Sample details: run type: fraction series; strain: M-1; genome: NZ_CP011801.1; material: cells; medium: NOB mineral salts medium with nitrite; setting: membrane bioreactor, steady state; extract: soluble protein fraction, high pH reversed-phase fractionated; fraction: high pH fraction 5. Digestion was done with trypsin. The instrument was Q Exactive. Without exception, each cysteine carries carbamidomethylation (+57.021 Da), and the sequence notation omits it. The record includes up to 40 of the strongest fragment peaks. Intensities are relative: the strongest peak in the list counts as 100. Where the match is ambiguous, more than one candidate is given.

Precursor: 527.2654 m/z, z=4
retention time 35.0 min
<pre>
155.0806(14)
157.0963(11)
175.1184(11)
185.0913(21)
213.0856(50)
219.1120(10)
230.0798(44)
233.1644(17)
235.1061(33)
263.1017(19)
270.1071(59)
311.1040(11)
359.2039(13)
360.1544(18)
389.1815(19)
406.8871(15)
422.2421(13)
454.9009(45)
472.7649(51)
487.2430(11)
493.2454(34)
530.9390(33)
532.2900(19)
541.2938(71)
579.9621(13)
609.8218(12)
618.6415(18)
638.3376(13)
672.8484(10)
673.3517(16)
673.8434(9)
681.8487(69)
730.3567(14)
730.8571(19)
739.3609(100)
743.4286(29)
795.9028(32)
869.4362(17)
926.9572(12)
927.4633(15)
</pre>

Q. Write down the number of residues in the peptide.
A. 20 residues long.

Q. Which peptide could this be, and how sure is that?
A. VGPDFIDSGHHTAVTGRPSR - high

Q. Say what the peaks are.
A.
y(1)+: 175.1184
y(3)+: 359.2039
y(8)++: 422.2421
y(9)++: 472.7649
y(10)++: 541.2938
y(11)++: 609.8218
y(11)+++: 406.8871
y(12)++: 638.3376
y(13)++: 681.8487
y(13)+++: 454.9009
y(14)++: 739.3609
y(14)+++: 493.2454
y(15)++: 795.9028
y(15)+++: 530.9390
y(16)++: 869.4362
y(16)+++: 579.9621
y(17)++: 926.9572
b(2)+: 157.0963
y(10)-H2O++: 532.2900
y(13)-H2O++: 672.8484
y(14)-H2O++: 730.3567
y(14)-NH3++: 730.8571
int. GP: 155.0806
int. PS: 185.0913
int. PD: 213.0856
int. DF-CO: 235.1061
int. DF: 263.1017
int. GPD: 270.1071
int. PDF: 360.1544
y(13)-H2O++ isotope: 673.3517
y(17)++ isotope: 927.4633

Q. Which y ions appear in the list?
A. y1, y3, y8, y9, y10, y11, y12, y13, y14, y15, y16 and y17.

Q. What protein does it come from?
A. Cobyrinate a,c-diamide synthase (cbiA, A0A0K2GBA6), residues 40 to 59.

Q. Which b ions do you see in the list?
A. b2.

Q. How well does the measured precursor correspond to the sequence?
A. Calculation gives m/z 527.2673, hence an error of -3.7 ppm.